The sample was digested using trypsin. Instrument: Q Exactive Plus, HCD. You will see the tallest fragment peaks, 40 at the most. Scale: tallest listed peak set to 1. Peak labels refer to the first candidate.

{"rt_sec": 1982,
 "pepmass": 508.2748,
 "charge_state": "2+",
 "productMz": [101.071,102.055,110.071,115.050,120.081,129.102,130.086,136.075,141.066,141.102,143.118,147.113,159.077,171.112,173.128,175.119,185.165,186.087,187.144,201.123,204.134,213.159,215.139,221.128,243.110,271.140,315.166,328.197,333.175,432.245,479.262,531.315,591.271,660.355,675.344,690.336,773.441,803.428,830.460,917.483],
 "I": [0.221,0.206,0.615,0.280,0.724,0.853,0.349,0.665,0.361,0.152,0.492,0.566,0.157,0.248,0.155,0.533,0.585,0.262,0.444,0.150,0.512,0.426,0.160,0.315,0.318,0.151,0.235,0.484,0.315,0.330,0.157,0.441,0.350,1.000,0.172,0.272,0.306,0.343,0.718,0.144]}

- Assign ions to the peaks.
  147.113: y1 +K
204.134: y2 +G
333.175: y3 +Q(+0.98)
432.245: y4 +V
531.315: y5 +V
660.355: y6 +E
773.441: y7 +L
830.460: y8 +G
115.050: b2 +GG
186.087: b3 +A
243.110: b4 +G
129.102: y1-18
130.086: y1-17
315.166: y3-18
102.055: Imm-E

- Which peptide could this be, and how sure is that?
  GGAGLEVVQ(+0.98)GK
Probability: 99%

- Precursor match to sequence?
  The theoretical m/z is 508.2746, which gives an error of +0.5 ppm.

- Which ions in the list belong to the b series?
  b2, b3 and b4.